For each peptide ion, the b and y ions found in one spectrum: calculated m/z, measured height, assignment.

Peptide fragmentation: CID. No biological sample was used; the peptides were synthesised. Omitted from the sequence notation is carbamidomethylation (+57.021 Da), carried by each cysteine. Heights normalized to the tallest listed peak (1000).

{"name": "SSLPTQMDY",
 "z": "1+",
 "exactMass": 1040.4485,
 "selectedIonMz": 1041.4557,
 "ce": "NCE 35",
 "mz_values": [297.11,385.21,428.15,486.26,556.21,614.31,657.25,745.35,754.31,860.38,867.39,954.42],
 "intensity_values": [2,1,2,8,38,53,6,93,1000,131,176,1],
 "ann": ["y2","b4","y3","b5","y4","b6","y5","b7","y6","b8","y7","y8"]}

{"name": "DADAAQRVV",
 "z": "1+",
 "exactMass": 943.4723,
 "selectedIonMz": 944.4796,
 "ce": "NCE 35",
 "mz_values": [302.10,373.14,373.26,444.17,501.31,572.23,572.35,643.39,728.33,758.42,827.40,829.45],
 "intensity_values": [10,14,14,19,7,24,24,1000,123,36,69,586],
 "ann": ["b3","b4","y3","b5","y4","b6","y5","y6","b7","y7","b8","y8"]}

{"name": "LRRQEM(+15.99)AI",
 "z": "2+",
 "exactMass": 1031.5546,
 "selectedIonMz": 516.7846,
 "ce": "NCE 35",
 "mz_values": [203.14,270.19,277.68,342.20,350.17,415.72,426.29,451.24,460.24,479.22,554.35,607.28,683.39,763.38,919.48],
 "intensity_values": [28,17,27,284,28,75,38,97,1000,6,23,8,25,30,1],
 "ann": ["y2","b2","b4++","b5++","y3","b6++","b3","b7++","y7++","y4","b4","y5","b5","y6","y7"]}

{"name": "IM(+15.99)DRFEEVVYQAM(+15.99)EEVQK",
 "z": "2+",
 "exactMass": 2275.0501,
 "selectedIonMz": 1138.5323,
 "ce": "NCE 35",
 "mz_values": [374.24,376.15,503.28,532.25,568.28,632.33,649.81,679.32,749.36,779.36,808.37,850.40,937.41,950.96,951.92,978.46,1001.45,1008.47,1036.48,1065.48,1081.99,1141.52,1240.59,1298.61,1339.66,1426.67,1468.70,1497.70,1597.74,1644.74,1744.81,1773.78,1902.82],
 "intensity_values": [111,28,138,41,68,143,116,129,247,226,443,359,415,708,374,306,30,652,1000,218,448,187,479,862,353,739,291,265,129,205,61,127,142],
 "ann": ["y3","b3","y4","b4","b9++","y5","b10++","b5","b12++","y6","b6","y7","b7","y15++","b15++","y8","b16++","y16++","b8","b17++","y17++","y9","y10","b10","y11","b11","y12","b12","y13","b13","y14","b14","b15"]}

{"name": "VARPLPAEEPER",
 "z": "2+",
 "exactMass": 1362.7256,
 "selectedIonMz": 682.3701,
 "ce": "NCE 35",
 "mz_values": [304.16,327.21,353.22,401.21,414.20,424.27,470.74,482.27,519.27,530.26,537.35,595.31,597.32,632.84,634.40,659.30,705.44,730.34,827.39,834.48,940.47,963.53,1037.53,1060.58,1189.62,1193.63],
 "intensity_values": [9,285,12,686,40,5,4,7,18,558,126,17,47,40,31,65,79,20,333,764,37,990,1000,7,293,2],
 "ann": ["y2","b3","b7++","y3","y7++","b4","y8++","b9++","y9++","y4","b5","b11++","y10++","y11++","b6","y5","b7","y6","y7","b8","y8","b9","y9","b10","b11","y10"]}

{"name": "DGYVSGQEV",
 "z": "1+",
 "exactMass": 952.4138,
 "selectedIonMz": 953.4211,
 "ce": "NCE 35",
 "mz_values": [336.12,375.19,432.21,435.19,519.24,522.22,579.24,618.31,707.30,781.37,836.34,838.39],
 "intensity_values": [29,10,51,58,408,88,44,195,390,79,1000,35],
 "ann": ["b3","y3","y4","b4","y5","b5","b6","y6","b7","y7","b8","y8"]}

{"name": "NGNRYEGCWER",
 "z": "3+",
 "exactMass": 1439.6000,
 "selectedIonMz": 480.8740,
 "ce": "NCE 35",
 "mz_values": [152.58,172.07,175.12,221.61,245.62,286.11,303.14,304.16,325.64,354.15,367.66,396.18,418.67,442.22,476.19,490.24,500.20,569.23,578.25,605.28,633.75,635.28,650.27,663.79,707.29,734.32,791.34,836.34,951.37,999.40,1137.45],
 "intensity_values": [1,61,113,6,134,60,33,252,231,342,216,248,59,126,7,1000,87,116,186,57,60,452,216,610,716,111,57,74,26,16,1],
 "ann": ["y2++","b2","y1","b4++","y3++","b3","b5++","y2","y4++","y5++","b6++","b7++","y6++","b4","b8++","y3","y7++","b9++","y8++","b5","b10++","y9++","y4","y10++","y5","b6","b7","y6","b8","y7","b9"]}

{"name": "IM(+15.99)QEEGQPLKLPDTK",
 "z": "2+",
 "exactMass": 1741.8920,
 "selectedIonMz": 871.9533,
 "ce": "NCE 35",
 "mz_values": [248.16,261.13,363.19,389.19,456.28,460.24,518.23,520.31,548.82,573.32,585.79,613.34,642.34,647.27,677.86,701.42,704.29,741.89,748.38,798.90,814.50,815.41,832.35,911.56,929.40,1039.61,1042.49,1096.64,1170.58,1225.68,1283.67,1354.72,1380.72,1482.78,1495.75,1596.79],
 "intensity_values": [166,13,63,52,9,978,111,4,9,628,20,20,41,91,13,285,42,183,56,101,132,284,477,1000,26,31,185,382,177,184,799,103,11,58,895,23],
 "ann": ["y2","b2","y3","b3","y8++","y4","b4","y9++","y10++","y5","b10++","y11++","b11++","b5","y12++","y6","b6","y13++","b13++","b14++","y7","y14++","b7","y8","b8","y9","b9","y10","b10","y11","b11","y12","b12","y13","b13","b14"]}

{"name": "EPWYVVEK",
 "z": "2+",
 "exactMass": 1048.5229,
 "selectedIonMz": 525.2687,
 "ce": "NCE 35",
 "mz_values": [147.11,227.10,237.65,276.16,319.18,375.22,412.22,460.75,474.29,576.25,637.36,675.31,774.38,823.43,903.42,920.49],
 "intensity_values": [1,5,2,162,1,855,1000,12,868,1,450,3,3,261,6,10],
 "ann": ["y1","b2","y4++","y2","y5++","y3","y6++","y7++","y4","b4","y5","b5","b6","y6","b7","y7"]}

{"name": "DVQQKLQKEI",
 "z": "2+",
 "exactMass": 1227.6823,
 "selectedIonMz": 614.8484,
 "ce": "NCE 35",
 "mz_values": [215.10,261.14,300.16,343.16,379.74,389.24,420.73,443.77,471.22,484.78,507.80,517.30,549.30,557.33,599.31,630.38,712.40,758.48,840.46,886.54,968.55,1014.59,1097.59],
 "intensity_values": [120,41,1,166,2,297,14,21,133,57,222,122,1000,624,94,129,279,262,578,190,280,93,9],
 "ann": ["b2","y2","b5++","b3","y6++","y3","b7++","y7++","b4","b8++","y8++","y4","b9++","y9++","b5","y5","b6","y6","b7","y7","b8","y8","b9"]}

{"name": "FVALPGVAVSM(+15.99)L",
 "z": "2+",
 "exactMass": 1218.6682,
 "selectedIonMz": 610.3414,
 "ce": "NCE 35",
 "mz_values": [247.14,279.14,318.18,366.17,431.27,465.24,528.32,536.27,635.34,684.41,692.36,755.45,789.42,854.51,902.50,941.55,973.54,1088.58],
 "intensity_values": [46,21,218,162,410,98,12,1000,4,954,12,116,989,165,47,19,14,24],
 "ann": ["b2","y2","b3","y3","b4","y4","b5","y5","y6","b7","y7","b8","y8","b9","y9","b10","y10","b11"]}